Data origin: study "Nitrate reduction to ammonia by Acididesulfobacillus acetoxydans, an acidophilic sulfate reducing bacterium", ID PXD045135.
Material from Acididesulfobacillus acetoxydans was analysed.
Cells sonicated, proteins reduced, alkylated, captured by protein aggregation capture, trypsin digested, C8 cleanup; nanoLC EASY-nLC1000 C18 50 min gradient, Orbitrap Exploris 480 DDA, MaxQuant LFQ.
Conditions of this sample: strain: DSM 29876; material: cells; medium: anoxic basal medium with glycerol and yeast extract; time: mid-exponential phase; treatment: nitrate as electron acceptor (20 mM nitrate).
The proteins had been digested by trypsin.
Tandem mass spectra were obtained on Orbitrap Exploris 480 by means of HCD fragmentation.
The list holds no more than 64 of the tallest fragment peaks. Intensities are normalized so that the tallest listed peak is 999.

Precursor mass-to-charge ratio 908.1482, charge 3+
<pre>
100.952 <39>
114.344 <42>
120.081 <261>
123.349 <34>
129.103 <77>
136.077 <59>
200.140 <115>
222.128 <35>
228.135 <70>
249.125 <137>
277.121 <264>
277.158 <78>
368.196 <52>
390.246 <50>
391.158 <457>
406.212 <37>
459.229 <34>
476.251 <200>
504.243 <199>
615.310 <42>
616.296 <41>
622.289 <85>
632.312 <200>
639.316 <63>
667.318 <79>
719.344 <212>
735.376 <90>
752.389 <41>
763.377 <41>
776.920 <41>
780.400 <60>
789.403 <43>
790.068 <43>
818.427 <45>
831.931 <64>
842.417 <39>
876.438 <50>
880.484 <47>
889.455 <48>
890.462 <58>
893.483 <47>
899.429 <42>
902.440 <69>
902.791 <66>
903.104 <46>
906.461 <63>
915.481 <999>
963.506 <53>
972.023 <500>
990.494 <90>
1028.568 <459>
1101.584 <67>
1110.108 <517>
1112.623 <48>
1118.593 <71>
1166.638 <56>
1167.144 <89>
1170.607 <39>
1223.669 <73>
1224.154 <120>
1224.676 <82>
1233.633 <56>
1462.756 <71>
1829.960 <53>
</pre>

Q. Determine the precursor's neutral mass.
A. 2721.423 Da = 3 × (m/z − 1.00728).

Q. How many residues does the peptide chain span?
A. Residue count: 24.

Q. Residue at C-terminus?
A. That is lysine (K).

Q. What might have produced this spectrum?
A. FENLYLLPAAQTKDKTAVSPEQMK, 99%

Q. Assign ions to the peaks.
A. {"y3": 406.212, "y5": 632.312, "y6": 719.344, "y7": 818.427, "y8": 889.455, "y9": 990.494, "y10": 1118.593, "y11": 1233.633, "y13": 1462.756, "y17": 1829.960, "y17++": 915.481, "y18++": 972.023, "y19++": 1028.568, "y20++": 1110.108, "y21++": 1166.638, "y22++": 1223.669, "b2": 277.121, "b3": 391.158, "b4": 504.243, "b5": 667.318, "b6": 780.400, "b7": 893.483, "y1-H2O": 129.103, "y17-H2O++": 906.461, "y18-NH3++": 963.506, "y20-NH3++": 1101.584, "b6-NH3": 763.377, "a2": 249.125, "a4": 476.251, "a5": 639.316, "internal-NL-CO": 200.140, "internal-NL": 228.135, "internal-LY": 277.158, "internal-PAAQ": 368.196, "immonium F": 120.081, "immonium Y": 136.077, "y21++ M+1": 1167.144}